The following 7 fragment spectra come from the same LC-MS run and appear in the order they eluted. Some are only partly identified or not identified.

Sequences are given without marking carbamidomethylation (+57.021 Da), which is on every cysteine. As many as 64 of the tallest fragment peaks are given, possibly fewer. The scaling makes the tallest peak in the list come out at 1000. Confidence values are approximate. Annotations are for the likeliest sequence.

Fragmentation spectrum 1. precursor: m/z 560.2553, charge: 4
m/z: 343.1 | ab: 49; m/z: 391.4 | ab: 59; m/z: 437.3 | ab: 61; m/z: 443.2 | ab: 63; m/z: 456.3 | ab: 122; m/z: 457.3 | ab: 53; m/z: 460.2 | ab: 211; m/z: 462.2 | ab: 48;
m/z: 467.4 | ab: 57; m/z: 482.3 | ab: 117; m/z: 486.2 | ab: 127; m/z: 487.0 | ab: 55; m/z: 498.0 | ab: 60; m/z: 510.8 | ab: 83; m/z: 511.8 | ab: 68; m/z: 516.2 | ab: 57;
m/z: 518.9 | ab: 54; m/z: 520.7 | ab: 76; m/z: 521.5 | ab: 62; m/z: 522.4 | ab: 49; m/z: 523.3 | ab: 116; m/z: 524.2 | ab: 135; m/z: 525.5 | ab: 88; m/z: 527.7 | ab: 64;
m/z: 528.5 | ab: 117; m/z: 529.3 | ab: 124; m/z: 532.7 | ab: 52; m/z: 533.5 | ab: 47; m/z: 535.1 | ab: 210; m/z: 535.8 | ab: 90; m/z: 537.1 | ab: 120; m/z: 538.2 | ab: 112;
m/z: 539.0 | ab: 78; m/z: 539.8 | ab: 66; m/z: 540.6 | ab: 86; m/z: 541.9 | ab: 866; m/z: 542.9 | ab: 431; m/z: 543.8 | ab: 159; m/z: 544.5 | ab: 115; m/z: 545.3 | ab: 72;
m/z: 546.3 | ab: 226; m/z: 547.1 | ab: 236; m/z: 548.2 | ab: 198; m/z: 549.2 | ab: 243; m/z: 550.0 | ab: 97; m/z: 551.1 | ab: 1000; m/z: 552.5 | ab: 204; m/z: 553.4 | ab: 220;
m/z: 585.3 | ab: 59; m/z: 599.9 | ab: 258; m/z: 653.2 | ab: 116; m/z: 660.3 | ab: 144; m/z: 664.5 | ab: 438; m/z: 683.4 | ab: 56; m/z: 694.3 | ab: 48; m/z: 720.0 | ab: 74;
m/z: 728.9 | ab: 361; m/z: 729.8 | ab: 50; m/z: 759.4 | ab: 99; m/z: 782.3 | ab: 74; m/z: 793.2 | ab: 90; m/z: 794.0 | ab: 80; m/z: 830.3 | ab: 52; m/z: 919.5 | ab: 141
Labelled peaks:
664.5  y(11)^2
728.9  y(12)^2
599.9  y(10)^2
524.2  b(4)
456.3  b(7)^2
653.2  b(5)
782.3  b(6)
585.3  b(9)^2
Candidate peptides:
1) K[Label:13C(6)15N(2)]EEEEEEEEYDEGSNLK[Label:13C(6)15N(2)]K[Label:13C(6)15N(2)] | 0.65

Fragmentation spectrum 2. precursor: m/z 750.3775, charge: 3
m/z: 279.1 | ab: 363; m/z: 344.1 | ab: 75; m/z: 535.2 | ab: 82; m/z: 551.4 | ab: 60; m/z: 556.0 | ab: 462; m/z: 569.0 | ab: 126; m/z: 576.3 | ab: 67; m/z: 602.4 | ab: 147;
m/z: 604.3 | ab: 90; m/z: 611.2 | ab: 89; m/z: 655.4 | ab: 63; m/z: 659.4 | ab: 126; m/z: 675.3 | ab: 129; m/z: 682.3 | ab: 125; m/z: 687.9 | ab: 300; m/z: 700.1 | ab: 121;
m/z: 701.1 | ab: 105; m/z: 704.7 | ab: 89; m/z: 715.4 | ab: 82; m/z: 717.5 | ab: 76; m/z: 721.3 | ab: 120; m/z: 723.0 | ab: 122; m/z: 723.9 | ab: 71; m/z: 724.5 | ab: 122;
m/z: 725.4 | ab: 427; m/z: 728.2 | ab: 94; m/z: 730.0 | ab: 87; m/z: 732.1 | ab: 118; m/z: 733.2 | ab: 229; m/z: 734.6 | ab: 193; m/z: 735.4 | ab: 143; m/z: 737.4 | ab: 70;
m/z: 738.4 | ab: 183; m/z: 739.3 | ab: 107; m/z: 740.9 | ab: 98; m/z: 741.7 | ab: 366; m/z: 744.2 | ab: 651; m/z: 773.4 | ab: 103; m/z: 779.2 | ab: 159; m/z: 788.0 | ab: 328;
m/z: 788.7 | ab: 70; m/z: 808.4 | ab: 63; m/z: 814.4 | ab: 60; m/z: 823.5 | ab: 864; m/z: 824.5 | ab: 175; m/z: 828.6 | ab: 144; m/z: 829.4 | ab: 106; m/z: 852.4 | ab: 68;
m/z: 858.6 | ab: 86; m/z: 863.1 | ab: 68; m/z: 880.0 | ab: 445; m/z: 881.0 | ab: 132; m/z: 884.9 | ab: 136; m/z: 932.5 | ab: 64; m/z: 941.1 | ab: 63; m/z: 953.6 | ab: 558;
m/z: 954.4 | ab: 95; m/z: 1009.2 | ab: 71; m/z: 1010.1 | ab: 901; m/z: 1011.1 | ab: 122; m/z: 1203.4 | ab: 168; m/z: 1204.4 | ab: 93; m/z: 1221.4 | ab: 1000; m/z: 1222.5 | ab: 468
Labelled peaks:
1010.1  y(18)^2
823.5  y(15)^2
953.6  y(17)^2
880.0  y(16)^2
788.0  y(14)^2
687.9  y(12)^2
675.3  b(6)
659.4  y(11)^2
604.3  b(5)
535.2  y(4)
344.1  b(3)
576.3  a(5)
932.5  b(9)
808.4  b(15)^2
814.4  y(15)-H2O^2
Candidate peptides:
1) TELFIAAEGIHTGQFVYCGK[Label:13C(6)15N(2)] | 0.99
Source protein: Large ribosomal subunit protein uL2 (RPL8, P62917)
Residues: 73-92
Taxon: Homo sapiens

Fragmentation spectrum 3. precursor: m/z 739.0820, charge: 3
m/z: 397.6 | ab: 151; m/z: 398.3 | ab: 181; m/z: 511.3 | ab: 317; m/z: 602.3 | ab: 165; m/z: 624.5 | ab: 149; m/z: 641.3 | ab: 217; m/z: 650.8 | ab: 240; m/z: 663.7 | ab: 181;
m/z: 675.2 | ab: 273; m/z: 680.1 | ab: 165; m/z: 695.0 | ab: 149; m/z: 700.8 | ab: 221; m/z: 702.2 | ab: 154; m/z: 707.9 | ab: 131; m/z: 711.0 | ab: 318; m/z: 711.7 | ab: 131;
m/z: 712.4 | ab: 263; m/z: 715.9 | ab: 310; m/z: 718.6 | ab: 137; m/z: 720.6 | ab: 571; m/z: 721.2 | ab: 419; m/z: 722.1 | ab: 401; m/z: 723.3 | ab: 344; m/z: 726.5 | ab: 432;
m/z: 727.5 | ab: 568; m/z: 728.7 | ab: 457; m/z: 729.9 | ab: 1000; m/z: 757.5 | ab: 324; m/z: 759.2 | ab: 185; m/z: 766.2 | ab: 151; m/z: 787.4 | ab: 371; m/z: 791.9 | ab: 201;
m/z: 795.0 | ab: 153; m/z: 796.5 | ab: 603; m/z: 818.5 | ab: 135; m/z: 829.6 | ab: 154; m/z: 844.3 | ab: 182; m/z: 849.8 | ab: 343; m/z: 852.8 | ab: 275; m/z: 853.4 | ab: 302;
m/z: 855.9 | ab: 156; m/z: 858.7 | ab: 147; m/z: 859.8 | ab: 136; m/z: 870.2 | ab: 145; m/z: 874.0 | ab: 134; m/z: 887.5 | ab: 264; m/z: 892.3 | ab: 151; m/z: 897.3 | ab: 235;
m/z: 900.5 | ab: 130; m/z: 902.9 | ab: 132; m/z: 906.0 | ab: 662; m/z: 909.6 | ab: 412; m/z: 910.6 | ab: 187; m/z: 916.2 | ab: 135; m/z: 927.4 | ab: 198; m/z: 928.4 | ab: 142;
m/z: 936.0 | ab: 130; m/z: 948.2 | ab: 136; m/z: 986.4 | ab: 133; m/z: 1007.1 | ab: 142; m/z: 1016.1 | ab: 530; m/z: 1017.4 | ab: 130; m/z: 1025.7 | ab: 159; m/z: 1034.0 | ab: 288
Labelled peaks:
729.9  y(13)^2
796.5  b(16)^2
1016.1  b(20)^2
909.6  b(18)^2
787.4  y(6)
511.3  y(4)
853.4  b(17)^2
887.5  y(17)^2
650.8  b(14)^2 or y(11)^2
398.3  y(3)
829.6  b(9)
624.5  y(5)
Candidate peptides:
1) QVTITGSAASISLAQYLINVR[Label:13C(6)15N(4)] | 0.90
Source protein: Poly(rC)-binding protein 2 (PCBP2, Q15366)
Residues: 334-354
Taxon: Homo sapiens

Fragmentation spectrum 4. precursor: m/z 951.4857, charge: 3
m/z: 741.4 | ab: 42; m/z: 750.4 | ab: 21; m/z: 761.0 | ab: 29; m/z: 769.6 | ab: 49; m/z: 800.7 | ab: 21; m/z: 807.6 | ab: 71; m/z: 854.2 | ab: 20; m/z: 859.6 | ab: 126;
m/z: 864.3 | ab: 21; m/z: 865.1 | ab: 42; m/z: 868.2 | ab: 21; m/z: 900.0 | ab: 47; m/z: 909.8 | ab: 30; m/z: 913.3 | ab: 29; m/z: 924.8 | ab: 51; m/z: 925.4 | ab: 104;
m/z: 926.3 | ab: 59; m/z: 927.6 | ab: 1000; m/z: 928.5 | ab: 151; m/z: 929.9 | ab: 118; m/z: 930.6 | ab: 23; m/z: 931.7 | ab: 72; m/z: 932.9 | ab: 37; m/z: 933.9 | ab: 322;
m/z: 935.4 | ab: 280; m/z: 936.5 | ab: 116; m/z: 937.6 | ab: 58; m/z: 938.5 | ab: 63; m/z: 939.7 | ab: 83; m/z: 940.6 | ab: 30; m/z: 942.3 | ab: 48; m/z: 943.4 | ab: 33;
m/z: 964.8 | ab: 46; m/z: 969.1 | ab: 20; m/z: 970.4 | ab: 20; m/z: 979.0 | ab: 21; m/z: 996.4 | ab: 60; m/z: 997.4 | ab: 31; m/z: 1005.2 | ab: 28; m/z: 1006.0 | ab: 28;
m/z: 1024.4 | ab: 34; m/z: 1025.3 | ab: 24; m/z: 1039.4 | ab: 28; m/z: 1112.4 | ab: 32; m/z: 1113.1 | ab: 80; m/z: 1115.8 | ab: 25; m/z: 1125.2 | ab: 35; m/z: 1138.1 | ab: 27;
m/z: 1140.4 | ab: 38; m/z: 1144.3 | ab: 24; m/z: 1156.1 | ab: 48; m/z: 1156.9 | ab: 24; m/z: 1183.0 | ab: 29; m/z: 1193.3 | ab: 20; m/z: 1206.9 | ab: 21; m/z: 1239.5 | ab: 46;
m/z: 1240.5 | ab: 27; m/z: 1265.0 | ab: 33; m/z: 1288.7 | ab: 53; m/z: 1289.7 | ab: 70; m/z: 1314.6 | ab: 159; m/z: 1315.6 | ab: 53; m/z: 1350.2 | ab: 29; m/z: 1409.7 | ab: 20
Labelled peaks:
1314.6  b(24)^2
859.6  y(24)^3
925.4  y(9)
996.4  y(10)
926.3  y(9) iso1
1239.5  y(12)
997.4  y(10) iso1
1240.5  y(12) iso1
1409.7  y(14)
Candidate peptides:
1) FEPTVFR[Label:13C(6)15N(4)]DTLVQGLNEAGDDLEAVAK[Label:13C(6)15N(2)] | 0.99
Source protein: eIF5-mimic protein 1 (BZW2, Q9Y6E2)
Residues: 25-50
Taxon: Homo sapiens

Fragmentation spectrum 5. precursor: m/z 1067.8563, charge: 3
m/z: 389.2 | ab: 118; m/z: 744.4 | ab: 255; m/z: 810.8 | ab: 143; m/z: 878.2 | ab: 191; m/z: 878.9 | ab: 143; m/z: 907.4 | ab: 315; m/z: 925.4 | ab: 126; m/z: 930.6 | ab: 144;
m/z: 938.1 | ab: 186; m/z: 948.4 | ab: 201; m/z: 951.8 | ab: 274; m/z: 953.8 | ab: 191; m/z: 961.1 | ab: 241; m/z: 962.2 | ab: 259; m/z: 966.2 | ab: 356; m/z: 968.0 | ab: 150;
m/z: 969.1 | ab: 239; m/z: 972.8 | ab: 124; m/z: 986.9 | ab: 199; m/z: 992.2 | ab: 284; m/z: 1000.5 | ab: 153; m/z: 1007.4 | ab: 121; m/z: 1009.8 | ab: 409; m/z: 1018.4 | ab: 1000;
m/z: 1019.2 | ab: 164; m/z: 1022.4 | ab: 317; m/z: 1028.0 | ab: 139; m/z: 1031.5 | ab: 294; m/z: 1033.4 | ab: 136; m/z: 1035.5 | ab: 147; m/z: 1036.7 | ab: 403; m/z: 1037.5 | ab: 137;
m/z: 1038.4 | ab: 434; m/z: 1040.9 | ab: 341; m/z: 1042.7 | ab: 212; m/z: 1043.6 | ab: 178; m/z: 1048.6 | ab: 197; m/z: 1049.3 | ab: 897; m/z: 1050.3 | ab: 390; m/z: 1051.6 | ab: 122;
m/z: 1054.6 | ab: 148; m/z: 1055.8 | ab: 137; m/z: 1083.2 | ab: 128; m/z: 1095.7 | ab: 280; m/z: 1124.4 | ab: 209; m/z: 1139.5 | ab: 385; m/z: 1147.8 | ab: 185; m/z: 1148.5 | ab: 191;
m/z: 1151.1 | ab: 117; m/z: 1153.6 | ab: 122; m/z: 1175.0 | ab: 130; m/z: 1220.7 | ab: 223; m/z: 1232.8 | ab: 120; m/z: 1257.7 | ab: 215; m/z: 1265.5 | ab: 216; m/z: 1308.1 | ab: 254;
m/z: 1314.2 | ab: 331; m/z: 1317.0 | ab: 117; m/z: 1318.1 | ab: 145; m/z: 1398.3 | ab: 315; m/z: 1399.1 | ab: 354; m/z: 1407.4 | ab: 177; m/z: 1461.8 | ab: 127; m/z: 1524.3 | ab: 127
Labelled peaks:
1018.4  y(18)^2
1314.2  b(23)^2
1022.4  b(18)^2
1398.3  b(25)-H2O^2
907.4  b(8)
962.2  y(17)^2
1257.7  b(22)^2
1148.5  b(10)-H2O or y(20)^2
1407.4  b(25)^2
1035.5  b(9)
930.6  y(8)
810.8  y(14)^2
389.2  y(3)
Candidate peptides:
1) HVVLDEVDQMLDMGFADQVEEILSVAYK[Label:13C(6)15N(2)] | 0.80

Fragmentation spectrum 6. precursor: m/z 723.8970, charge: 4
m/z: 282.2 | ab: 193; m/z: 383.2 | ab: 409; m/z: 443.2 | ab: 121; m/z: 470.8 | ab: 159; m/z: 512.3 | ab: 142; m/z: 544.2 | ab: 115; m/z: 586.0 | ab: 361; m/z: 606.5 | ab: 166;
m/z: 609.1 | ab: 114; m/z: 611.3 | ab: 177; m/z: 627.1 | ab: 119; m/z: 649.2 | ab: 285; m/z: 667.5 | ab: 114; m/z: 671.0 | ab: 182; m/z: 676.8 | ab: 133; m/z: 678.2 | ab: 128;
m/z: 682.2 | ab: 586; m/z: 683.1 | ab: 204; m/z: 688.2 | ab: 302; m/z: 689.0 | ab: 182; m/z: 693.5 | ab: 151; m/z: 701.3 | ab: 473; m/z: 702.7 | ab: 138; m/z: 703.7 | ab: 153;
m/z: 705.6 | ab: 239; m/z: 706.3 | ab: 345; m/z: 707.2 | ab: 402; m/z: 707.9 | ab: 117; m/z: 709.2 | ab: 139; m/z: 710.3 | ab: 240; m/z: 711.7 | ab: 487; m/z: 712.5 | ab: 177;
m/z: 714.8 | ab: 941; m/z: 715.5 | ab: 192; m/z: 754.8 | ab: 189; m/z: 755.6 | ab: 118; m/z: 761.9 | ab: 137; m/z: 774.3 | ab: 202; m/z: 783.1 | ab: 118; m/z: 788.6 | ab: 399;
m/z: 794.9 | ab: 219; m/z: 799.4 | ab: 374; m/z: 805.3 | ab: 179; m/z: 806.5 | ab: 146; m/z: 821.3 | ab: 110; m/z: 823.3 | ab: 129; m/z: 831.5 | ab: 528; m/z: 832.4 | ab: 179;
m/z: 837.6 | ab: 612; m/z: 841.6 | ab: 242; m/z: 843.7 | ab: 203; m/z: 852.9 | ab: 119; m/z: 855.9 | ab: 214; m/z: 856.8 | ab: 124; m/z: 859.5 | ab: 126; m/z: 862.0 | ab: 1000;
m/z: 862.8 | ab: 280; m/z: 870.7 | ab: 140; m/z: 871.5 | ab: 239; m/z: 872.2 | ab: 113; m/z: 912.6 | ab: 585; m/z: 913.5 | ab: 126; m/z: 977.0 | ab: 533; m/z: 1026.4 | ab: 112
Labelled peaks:
862.0  y(16)^2
912.6  y(17)^2
977.0  y(18)^2
831.5  y(7)
383.2  y(3)
841.6  b(8)
774.3  y(6)
282.2  y(2)
832.4  y(7) iso1
611.3  y(5)
512.3  y(4)
Candidate peptides:
1) EVVEAVTIVETPPMVVVGIVGYVETPR[Label:13C(6)15N(4)] | 0.90
Source protein: Large ribosomal subunit protein uL3 (RPL3, P39023)
Residues: 71-97
Taxon: Homo sapiens

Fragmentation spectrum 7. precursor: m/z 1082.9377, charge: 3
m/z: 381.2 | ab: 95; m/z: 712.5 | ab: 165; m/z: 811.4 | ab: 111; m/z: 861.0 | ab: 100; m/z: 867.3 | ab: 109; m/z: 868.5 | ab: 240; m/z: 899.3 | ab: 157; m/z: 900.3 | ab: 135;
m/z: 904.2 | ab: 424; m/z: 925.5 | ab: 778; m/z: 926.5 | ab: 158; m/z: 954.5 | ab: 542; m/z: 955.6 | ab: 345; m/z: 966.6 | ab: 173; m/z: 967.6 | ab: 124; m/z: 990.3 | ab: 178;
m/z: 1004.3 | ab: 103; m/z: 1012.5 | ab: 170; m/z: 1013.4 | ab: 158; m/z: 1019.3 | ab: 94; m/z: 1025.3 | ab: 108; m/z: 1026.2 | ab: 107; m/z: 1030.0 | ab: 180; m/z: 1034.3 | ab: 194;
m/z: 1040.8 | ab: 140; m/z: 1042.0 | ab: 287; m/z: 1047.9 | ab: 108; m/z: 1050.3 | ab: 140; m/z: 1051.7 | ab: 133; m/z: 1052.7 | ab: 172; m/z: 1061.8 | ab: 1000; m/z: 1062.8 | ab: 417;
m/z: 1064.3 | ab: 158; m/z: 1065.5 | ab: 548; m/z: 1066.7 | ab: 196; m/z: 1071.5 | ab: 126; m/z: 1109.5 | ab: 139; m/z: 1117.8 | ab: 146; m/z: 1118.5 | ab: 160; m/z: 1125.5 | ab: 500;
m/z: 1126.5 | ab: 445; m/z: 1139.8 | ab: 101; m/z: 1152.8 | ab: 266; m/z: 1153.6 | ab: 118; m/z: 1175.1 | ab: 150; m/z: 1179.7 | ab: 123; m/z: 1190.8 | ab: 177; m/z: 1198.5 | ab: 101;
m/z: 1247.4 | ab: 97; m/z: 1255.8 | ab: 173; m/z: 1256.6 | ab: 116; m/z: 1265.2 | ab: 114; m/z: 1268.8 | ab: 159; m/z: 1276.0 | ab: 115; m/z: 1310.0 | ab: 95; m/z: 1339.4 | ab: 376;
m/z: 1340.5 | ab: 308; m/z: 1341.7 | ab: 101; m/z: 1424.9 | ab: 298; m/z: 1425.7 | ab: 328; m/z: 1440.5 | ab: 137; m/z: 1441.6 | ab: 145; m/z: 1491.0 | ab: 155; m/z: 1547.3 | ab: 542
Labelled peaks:
1061.8  y(21)^2
925.5  y(9)
954.5  y(19)^2 or b(18)^2
1547.3  b(30)^2
1125.5  b(10)
1126.5  b(10) iso1
904.2  y(18)^2
1424.9  b(28)-H2O^2
868.5  y(8)
1052.7  y(21)-H2O^2
1012.5  b(9)
712.5  y(6)
1118.5  y(22)^2
926.5  y(9) iso1
899.3  b(8)
1175.1  y(23)^2
811.4  y(7)
1004.3  y(20)^2
381.2  y(3)
Candidate peptides:
1) SENVQDLLLLDVTPLSLGIETAGGVMTVLIK[Label:13C(6)15N(2)] | 0.90
Source protein: Heat shock cognate 71 kDa protein (HSPA8, P11142)
Residues: 385-415
Taxon: Homo sapiens

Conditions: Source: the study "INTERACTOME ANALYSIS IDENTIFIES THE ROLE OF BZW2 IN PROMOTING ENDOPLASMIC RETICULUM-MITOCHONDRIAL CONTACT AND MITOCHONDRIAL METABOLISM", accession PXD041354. Species: Homo sapiens. Experimental condition: strain: HEK293; material: cells; genotype: stable BZW2 expression; extract: anti-FLAG immunoprecipitation. For digestion, trypsin was used. Peptides were fragmented with CID and the spectra were recorded on Orbitrap Fusion. Expect fragment mass errors of up to 0.5 m/z.